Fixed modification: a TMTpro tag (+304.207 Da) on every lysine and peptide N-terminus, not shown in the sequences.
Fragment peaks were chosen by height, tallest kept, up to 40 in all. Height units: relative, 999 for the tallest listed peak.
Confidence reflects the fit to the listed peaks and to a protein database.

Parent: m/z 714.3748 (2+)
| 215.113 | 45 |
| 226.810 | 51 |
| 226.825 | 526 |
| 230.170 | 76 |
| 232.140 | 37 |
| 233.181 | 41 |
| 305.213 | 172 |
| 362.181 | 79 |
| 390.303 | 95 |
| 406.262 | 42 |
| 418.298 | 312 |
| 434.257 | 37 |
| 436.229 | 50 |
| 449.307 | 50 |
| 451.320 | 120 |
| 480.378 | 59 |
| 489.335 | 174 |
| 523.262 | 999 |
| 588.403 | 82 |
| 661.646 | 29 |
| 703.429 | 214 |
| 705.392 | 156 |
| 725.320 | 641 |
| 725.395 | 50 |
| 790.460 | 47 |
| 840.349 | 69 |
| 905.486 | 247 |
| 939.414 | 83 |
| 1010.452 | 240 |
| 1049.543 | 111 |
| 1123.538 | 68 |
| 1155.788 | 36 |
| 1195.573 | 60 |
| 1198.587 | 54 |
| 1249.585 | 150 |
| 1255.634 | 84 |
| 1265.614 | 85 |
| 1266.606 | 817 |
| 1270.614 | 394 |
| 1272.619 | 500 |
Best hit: LAVDSDSGFGR
Chance of being right: 99%
Calculated mass: 1426.7377 Da
Mass error: -1.9 ppm
Matched intensity: 51%
From protein: Fibronectin type-III domain-containing protein (Bd3028, Q6MIW7)
Protein's organism: Bdellovibrio bacteriovorus
Neutral mass: 1426.735 Da
Stretches of unproven order: G10-R11
Peaks accounted for:
m/z 215.113: y2-NH3
m/z 232.140: y2
m/z 305.213: cleaved tag
m/z 362.181: y3-NH3
m/z 390.303: a1
m/z 418.298: b1
m/z 436.229: y4
m/z 489.335: b2
m/z 523.262: y5
m/z 588.403: b3
m/z 703.429: b4
m/z 725.320: y7
m/z 790.460: b5
m/z 840.349: y8
m/z 905.486: b6
m/z 939.414: y9
m/z 1010.452: y10
m/z 1049.543: b8

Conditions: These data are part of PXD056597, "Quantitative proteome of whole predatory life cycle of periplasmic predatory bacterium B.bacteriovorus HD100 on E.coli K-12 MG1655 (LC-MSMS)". This sample is of Bdellovibrio bacteriovorus HD100 origin. The sample: strain: HD100 and K-12 MG1655; material: cell pellet; genotype: wild type; medium: Ca/HEPES buffer. Enzymatic digestion was performed using trypsin. Analysis was carried out on Orbitrap Fusion Lumos.